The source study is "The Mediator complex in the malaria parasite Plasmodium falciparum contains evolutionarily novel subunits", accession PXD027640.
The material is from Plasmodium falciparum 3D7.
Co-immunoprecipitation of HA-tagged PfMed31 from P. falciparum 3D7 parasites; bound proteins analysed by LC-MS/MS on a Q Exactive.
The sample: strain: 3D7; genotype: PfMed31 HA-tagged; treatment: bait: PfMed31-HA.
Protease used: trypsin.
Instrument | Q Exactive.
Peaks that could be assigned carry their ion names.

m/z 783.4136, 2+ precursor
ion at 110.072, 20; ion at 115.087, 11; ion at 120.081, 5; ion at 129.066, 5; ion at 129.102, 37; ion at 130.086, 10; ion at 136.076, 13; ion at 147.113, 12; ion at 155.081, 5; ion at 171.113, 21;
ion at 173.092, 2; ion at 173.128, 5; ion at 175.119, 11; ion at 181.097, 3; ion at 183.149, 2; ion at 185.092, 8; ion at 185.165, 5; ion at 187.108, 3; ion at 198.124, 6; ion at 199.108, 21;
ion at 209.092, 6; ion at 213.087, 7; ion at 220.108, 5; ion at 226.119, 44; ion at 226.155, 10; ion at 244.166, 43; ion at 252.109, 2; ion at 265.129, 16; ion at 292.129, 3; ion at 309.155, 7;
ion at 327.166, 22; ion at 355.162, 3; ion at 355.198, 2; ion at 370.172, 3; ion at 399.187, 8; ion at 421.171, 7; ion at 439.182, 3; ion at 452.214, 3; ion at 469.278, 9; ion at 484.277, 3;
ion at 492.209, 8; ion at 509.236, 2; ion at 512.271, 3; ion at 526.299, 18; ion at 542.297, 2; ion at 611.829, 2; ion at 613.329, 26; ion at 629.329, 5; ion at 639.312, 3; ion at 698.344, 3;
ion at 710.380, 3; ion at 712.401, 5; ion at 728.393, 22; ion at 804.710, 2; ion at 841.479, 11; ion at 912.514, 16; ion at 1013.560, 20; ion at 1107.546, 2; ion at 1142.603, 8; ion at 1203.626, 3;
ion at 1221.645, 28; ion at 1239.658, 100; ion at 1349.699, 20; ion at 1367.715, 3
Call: no reliable match